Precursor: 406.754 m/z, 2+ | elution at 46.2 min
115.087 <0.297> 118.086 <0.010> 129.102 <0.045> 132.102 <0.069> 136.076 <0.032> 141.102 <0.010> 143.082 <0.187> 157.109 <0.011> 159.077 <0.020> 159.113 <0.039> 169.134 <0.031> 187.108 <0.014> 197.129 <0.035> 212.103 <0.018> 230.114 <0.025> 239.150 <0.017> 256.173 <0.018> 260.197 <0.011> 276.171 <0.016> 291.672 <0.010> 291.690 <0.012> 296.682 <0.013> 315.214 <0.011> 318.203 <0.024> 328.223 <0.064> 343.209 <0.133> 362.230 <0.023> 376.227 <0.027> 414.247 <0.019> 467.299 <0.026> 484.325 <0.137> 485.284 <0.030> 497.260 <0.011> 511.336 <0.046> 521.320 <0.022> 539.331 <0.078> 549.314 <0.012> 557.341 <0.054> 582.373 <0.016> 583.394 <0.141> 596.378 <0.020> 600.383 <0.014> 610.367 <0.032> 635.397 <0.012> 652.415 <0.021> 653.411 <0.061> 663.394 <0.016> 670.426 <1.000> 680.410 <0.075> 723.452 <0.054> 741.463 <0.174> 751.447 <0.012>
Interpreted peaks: {"132.102": "y1", "328.223": "y3", "484.325": "y4", "583.394": "y5", "670.426": "y6", "741.463": "y7", "143.082": "b2", "230.114": "b3", "485.284": "b5", "291.672": "b6++", "467.299": "y4-NH3", "652.415": "y6-H2O", "723.452": "y7-H2O", "362.230": "y7-H2O++", "212.103": "b3-H2O", "663.394": "b7-H2O", "115.087": "a2", "159.077": "int(AS)", "159.113": "int(SV-CO)", "169.134": "int(PV-CO)", "187.108": "int(SV)", "197.129": "int(PV)", "343.209": "int(SVR)", "414.247": "int(ASVR)"}
Candidates, best first:
- AASVRPVL (confidence 0.99)
Modifications: none | Molecular formula: C36H65N11O10 | Matched intensity: 78% | Bond coverage: 7 of 7 | Protein match: Vacuolar protein sorting-associated protein 16 homolog (VPS16, Q9H269) | Species: Homo sapiens | Precursor neutral mass: 811.493 Da | Residues the ladder does not order: none

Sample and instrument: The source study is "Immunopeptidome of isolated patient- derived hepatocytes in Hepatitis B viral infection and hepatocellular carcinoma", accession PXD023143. Taxon: Homo sapiens. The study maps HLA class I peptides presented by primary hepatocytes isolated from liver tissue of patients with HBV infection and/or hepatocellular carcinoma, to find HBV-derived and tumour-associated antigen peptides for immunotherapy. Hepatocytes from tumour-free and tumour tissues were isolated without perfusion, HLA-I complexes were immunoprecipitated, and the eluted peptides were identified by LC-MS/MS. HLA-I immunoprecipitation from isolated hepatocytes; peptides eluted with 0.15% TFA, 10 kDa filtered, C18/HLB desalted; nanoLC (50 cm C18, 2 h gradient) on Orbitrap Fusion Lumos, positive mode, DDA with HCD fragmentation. Sample conditions: extract: HLA-I bound peptides (immunoprecipitation). Digestion protocol: none (no protease). Instrument used: Orbitrap Fusion Lumos. Fragmentation used: HCD.